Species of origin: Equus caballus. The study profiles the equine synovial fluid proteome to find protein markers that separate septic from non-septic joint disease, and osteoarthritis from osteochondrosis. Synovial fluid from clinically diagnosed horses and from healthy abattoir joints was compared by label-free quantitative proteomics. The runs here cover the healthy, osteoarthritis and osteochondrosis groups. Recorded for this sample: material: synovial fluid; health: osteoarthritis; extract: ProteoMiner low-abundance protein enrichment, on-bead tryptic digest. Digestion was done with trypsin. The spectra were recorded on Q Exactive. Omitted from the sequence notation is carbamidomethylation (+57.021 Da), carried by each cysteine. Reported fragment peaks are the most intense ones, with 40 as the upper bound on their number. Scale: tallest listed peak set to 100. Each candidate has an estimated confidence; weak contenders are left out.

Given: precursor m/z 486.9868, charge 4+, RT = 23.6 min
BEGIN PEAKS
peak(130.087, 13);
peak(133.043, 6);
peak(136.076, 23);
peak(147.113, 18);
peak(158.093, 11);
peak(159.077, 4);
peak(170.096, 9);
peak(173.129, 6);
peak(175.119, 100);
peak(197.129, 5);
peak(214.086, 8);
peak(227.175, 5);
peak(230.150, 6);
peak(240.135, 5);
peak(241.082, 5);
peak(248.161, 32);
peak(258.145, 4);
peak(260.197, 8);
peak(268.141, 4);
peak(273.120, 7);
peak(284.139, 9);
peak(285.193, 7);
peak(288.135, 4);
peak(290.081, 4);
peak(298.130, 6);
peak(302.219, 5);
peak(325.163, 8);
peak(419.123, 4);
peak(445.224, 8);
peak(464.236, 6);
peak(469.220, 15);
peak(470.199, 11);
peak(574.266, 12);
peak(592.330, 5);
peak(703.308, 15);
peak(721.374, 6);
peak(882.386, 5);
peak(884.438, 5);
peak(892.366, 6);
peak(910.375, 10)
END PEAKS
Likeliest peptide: KGVCEEISGTYEKTDTK
ID confidence: 99%
Lower-ranked matches: none found
Chemical formula: C81H133N21O32S; Calculated monoisotopic mass: 1943.9146 Da; Bonds covered: 10 of 16; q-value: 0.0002; From protein: Protein AMBP (AMBP, A0A5F5PEG5); Observed mass: 1943.918 Da
Ions assigned: 130.087 is y1-NH3 | 133.043 is C(cam) immonium | 136.076 is Y immonium | 147.113 is y1 | 230.150 is y2-H2O | 240.135 is internal-ISG-H2O | 248.161 is y2 | 258.145 is internal-ISG | 285.193 is b3 | 419.123 is internal-CEE | 445.224 is b4 | 464.236 is y4 | 574.266 is b5 | 592.330 is y5 | 703.308 is b6 | 721.374 is y6 | 884.438 is y7